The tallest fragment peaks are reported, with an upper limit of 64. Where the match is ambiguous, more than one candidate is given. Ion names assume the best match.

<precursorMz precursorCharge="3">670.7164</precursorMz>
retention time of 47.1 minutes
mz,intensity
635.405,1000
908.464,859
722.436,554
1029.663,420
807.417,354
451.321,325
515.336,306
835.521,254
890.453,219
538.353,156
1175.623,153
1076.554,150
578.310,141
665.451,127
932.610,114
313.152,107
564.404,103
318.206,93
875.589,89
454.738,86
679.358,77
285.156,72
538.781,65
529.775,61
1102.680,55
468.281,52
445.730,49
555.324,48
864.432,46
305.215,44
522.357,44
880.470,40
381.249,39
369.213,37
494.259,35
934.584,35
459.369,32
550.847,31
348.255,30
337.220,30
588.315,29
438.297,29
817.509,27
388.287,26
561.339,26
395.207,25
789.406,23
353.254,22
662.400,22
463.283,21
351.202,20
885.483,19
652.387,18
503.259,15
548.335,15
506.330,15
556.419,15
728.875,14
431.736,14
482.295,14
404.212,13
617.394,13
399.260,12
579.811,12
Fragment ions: 451.321 -> y1, 538.353 -> y2, 635.405 -> y3, 318.206 -> y3^2+, 722.436 -> y4, 835.521 -> y5, 934.584 -> y6, 1102.680 -> y8, 463.283 -> b2, 578.310 -> b3, 679.358 -> b4, 807.417 -> b5, 908.464 -> b6, 1076.554 -> b8, 1175.623 -> b9, 617.394 -> y3-H2O, 817.509 -> y5-H2O, 789.406 -> b5-H2O, 890.453 -> b6-H2O, 880.470 -> a6, 369.213 -> int TPAV, 381.249 -> int PAVL, 468.281 -> int PAVLS, 305.215 -> intact tag
Matches:
* [TMTpro]-GTDTQTPAVLSPSK[TMTpro] 0.99
Theoretical neutral mass: 2009.1290 Da
Matched intensity: 68%
Cleavages seen: 11 of 13

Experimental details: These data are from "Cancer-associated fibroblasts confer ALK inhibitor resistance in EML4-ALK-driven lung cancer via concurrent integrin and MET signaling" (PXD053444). The sample was prepared from Homo sapiens. The proteins were cleaved with trypsin. Instrument: Q Exactive.